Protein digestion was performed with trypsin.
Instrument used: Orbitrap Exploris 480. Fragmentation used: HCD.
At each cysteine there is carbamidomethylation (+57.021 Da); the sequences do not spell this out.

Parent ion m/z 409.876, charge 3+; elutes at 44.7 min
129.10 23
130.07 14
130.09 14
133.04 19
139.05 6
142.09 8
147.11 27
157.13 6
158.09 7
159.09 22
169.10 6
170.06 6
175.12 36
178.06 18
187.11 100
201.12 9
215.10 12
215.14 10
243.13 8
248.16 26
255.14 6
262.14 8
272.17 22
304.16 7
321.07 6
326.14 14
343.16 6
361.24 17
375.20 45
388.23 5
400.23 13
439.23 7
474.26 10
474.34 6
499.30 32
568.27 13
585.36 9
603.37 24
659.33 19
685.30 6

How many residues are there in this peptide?
10 amino acid residues.

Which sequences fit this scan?
* STHIEWVAER: 99%

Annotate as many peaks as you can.
y3 375.20, y1 175.12, immonium W 159.09, b3 326.14, b5 568.27, y1-NH3 158.09, b4 439.23, y2 304.16

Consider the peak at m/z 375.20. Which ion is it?
The signal at m/z 375.20 is annotated y3: the last 3 residues (AER), charge 1+.

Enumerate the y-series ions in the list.
y1, y2 and y3.

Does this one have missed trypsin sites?
Missed cleavages: none.